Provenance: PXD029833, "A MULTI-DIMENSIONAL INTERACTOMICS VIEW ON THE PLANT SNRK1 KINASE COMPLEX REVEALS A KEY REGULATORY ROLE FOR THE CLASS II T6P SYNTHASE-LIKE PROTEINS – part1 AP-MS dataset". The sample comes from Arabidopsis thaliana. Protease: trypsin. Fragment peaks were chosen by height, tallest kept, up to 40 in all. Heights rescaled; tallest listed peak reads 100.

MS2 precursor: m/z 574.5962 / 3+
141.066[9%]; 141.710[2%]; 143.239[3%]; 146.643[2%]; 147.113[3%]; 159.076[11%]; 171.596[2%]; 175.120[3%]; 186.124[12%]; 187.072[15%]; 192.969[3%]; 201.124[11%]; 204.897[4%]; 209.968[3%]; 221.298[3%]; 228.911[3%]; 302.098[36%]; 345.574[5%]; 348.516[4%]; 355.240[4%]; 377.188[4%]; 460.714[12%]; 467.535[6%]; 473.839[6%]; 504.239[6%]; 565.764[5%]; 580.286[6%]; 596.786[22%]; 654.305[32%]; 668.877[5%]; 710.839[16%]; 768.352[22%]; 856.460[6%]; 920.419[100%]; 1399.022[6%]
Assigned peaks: 175.120 y(1); 580.286 y(4); 920.419 y(7); 460.714 y(7)++; 596.786 y(10)++; 654.305 y(11)++; 710.839 y(12)++; 768.352 y(13)++; 187.072 b(2); 302.098 b(3); 159.076 a(2); 186.124 int. GK
Best match: ADDLDSGKPNEYQNR
Est. probability: 99%
Chemical formula: C70H108N22O29
Theoretical neutral mass: 1720.7653 Da
Explained intensity: 73%
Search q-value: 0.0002
Protein match: CBF1-interacting co-repressor CIR N-terminal domain-containing protein (AN1_LOCUS10939, A0A654F1U4)
Position in protein: 379-393
Species: Arabidopsis thaliana
Measured neutral mass: 1720.767 Da
Residues the ladder does not order: A1-D2, S6-K8, P9-E11, Y12-N14